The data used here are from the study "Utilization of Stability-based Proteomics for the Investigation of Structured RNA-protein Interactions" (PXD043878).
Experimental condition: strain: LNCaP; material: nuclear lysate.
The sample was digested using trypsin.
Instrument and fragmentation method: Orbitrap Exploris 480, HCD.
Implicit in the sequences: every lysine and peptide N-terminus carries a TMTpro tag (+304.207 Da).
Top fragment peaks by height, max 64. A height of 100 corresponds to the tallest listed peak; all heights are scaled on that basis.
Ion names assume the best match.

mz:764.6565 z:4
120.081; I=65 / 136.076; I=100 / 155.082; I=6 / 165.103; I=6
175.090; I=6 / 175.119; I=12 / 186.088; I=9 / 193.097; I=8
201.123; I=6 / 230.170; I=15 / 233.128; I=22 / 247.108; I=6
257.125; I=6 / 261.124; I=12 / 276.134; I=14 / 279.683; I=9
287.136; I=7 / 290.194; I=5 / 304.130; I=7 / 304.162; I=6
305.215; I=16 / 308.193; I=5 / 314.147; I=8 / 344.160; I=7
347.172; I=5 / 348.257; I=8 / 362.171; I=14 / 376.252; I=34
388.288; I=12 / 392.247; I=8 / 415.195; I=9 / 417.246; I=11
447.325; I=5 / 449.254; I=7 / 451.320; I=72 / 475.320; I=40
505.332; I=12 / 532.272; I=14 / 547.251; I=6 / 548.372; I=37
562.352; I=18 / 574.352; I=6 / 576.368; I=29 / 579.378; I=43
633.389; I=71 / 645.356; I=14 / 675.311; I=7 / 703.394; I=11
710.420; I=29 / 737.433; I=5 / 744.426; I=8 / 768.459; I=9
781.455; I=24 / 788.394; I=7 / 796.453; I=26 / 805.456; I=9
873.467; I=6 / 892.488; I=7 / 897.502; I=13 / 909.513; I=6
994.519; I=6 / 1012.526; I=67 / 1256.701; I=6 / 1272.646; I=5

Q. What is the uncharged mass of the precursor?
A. Applying (m/z − 1.00728) × 4 yields 3054.597 Da.

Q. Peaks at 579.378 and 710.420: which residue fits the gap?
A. The distance between the peaks is 131.042, which fits the residue mass of methionine (M), 131.040.

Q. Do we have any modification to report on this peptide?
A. None to report.

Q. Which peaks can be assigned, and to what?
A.
- immonium F, 120.081
- immonium Y, 136.076
- internal GQ, 186.088
- internal VT, 201.123
- internal PY-CO, 233.128
- internal QQ, 257.125
- internal PY, 261.124
- internal FQ, 276.134
- internal TGQ, 287.136
- y2^2+, 290.194
- intact tag, 305.215
- internal GQQ, 314.147
- internal PYT-H2O, 344.160
- internal FQA, 347.172
- a1, 348.257
- internal PYT, 362.171
- b1, 376.252
- internal TGQQ, 415.195
- a2, 447.325
- y1, 451.320
- b2, 475.320
- internal PYTGQ, 547.251
- a3, 548.372
- y2-NH3, 562.352
- b3, 576.368
- y2, 579.378
- b4, 633.389
- internal PYTGQQ, 675.311
- y3, 710.420
- a5, 768.459
- y4, 781.455
- b5, 796.453
- y13^2+, 892.488
- b6, 897.502
- y5, 909.513
- b7-H2O, 994.519
- b7, 1012.526
- y8, 1256.701
- b9, 1272.646

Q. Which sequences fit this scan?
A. AVTGYTDPYTGQQISLFQAMQK (prob. 0.99)

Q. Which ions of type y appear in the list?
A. y1, y2, y3, y4, y5, y8 and y13.

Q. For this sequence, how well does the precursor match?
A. The expected m/z is 764.6568, making the error -0.4 ppm.